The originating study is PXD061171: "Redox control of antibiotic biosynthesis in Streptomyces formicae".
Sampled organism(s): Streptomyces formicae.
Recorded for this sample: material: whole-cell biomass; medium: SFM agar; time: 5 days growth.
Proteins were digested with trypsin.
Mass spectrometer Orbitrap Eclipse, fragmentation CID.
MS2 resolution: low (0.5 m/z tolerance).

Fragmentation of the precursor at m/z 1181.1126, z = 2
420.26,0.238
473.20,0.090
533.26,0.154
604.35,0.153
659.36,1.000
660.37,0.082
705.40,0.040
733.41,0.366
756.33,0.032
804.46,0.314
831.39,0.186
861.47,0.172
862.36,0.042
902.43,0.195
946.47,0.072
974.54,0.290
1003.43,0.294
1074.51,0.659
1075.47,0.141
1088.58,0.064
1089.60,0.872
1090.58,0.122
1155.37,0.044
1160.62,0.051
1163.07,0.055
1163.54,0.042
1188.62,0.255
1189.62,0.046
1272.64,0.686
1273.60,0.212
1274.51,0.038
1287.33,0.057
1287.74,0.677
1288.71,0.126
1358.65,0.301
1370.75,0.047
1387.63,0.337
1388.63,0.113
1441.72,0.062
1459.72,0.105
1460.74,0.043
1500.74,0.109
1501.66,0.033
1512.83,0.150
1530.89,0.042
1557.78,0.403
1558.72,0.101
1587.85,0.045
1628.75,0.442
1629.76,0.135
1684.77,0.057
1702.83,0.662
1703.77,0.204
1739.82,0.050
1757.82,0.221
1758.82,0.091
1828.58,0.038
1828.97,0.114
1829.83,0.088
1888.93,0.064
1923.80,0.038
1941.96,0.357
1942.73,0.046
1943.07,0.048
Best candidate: [TMTpro]-DLAEAGLDVVATAGDGEQAVR
P(correct): 99%
Elemental formula: C93[13C]7H166N26[15N]2O37 | Monoisotopic mass: 2360.2144 Da | Mass error: -1.6 ppm | Bonds covered: 16 of 20 | Protein's organism: Streptomyces formicae | Residues whose order the peaks leave open: G16-E17, Q18-R21
Peaks accounted for:
* 473.20 = y4
* 659.36 = y6
* 831.39 = y8
* 902.43 = y9
* 1003.43 = y10
* 1074.51 = y11
* 1272.64 = y13
* 1387.63 = y14
* 1500.74 = y15
* 1557.78 = y16
* 1628.75 = y17
* 1757.82 = y18
* 1828.97 = y19
* 1941.96 = y20
* 420.26 = b1
* 533.26 = b2
* 604.35 = b3
* 733.41 = b4
* 804.46 = b5
* 861.47 = b6
* 974.54 = b7
* 1089.60 = b8
* 1188.62 = b9
* 1287.74 = b10
* 1358.65 = b11
* 1459.72 = b12
* 1530.89 = b13
* 1587.85 = b14
* 1702.83 = b15
* 1888.93 = b17
* 756.33 = y7-H2O
* 1370.75 = y14-NH3
* 1739.82 = y18-H2O
* 1441.72 = b12-H2O
* 1512.83 = b13-H2O
* 1684.77 = b15-H2O
* 705.40 = a4
* 946.47 = a7
* 1160.62 = a9
* 660.37 = y6 iso1
* 862.36 = b6 iso1
* 1075.47 = y11 iso1
* 1090.58 = b8 iso1
* 1189.62 = b9 iso1
* 1273.60 = y13 iso1
* 1288.71 = b10 iso1
* 1388.63 = y14 iso1
* 1460.74 = b12 iso1
* 1501.66 = y15 iso1
* 1558.72 = y16 iso1
* 1629.76 = y17 iso1
* 1703.77 = b15 iso1
* 1758.82 = y18 iso1
* 1829.83 = y19 iso1